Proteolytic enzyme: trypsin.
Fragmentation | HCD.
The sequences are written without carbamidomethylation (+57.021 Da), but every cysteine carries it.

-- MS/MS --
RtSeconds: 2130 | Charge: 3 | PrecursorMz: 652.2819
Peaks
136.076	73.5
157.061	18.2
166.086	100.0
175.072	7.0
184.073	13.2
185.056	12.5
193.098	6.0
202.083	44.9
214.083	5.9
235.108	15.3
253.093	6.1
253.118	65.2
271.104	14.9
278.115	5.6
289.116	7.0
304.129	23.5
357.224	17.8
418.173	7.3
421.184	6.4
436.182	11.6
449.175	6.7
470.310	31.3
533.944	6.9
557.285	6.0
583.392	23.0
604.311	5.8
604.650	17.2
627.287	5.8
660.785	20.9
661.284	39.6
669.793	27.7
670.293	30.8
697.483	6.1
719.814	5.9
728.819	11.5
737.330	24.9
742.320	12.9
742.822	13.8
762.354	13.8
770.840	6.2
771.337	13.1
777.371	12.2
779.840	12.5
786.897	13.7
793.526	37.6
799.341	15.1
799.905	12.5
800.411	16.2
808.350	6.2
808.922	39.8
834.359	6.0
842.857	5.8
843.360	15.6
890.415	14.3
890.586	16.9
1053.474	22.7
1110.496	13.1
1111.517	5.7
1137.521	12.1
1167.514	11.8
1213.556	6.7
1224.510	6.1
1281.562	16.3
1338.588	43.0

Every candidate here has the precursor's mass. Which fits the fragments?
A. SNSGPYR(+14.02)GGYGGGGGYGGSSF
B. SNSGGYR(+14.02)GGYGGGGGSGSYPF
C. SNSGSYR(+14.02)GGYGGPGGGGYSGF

Which one? A, SNSGPYR(+14.02)GGYGGGGGYGGSSF. Tally of matched b and y ions: 13 for A, 4 for B and 3 for C.

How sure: 0.99
Fragment assignments: 136.076 = imm. Y, 157.061 = int SS-H2O, 166.086 = y1+, 175.072 = int SS, 184.073 = b2-H2O+, 185.056 = b2-NH3+, 202.083 = b2+, 235.108 = y2-H2O+, 253.118 = y2+, 271.104 = b3-H2O+, 278.115 = int GGY, 289.116 = b3+, 436.182 = y5-H2O+, 660.785 = b15-H2O++, 661.284 = b15-NH3++, 669.793 = b15++, 670.293 = b15++ iso1, 742.320 = b16-H2O++, 742.822 = b16-NH3++, 770.840 = b17-H2O++, 779.840 = b17++, 799.341 = b18-H2O++, 808.350 = b18++, 842.857 = b19-H2O++, 843.360 = b19-NH3++, 890.415 = b9+, 1053.474 = b10+, 1110.496 = b11+, 1167.514 = b12+, 1281.562 = b14+, 1338.588 = b15+